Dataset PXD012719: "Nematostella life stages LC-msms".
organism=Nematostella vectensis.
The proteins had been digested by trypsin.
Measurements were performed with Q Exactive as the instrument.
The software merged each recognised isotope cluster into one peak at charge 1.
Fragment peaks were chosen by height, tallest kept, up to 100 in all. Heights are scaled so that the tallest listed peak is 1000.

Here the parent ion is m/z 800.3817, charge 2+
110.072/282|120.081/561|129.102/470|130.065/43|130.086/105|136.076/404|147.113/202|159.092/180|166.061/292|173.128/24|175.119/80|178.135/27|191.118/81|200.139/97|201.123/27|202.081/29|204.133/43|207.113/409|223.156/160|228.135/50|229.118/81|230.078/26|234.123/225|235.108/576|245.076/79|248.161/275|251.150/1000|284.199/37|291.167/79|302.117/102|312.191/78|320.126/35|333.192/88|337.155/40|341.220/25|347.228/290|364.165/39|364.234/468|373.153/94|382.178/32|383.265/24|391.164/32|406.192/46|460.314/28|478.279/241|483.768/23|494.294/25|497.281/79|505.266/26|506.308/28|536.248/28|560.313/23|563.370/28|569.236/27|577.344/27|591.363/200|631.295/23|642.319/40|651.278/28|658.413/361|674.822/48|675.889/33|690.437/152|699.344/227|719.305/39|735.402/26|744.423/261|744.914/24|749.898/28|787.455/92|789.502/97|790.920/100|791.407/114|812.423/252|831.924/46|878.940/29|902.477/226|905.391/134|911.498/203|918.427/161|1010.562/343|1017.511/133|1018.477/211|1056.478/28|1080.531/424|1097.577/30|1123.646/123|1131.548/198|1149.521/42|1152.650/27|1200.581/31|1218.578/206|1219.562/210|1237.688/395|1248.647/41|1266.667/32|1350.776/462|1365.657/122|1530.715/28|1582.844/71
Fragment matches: 147.11 y1, 248.16 y2, 347.23 y3, 460.31 y4, 658.41 y6, 787.46 y7, 902.48 y8, 1017.51 y9, 1131.55 y10, 1218.58 y11, 1365.66 y12, 235.11 b2, 382.18 b3, 129.10 y1-18, 130.09 y1-17, 1200.58 y11-18, 674.82 y12-17^2, 364.17 b3-18, 207.11 a2, 312.19 int PTI, 120.08 F immonium, 136.08 Y immonium
Suggested sequence: YAFSNDDEPTIVTK
How sure: 99%
Close rivals: none
PTMs: none
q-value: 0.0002
Observed mass: 1598.749 Da
Order not fixed by the main ion series: Y1-A2, P9-T10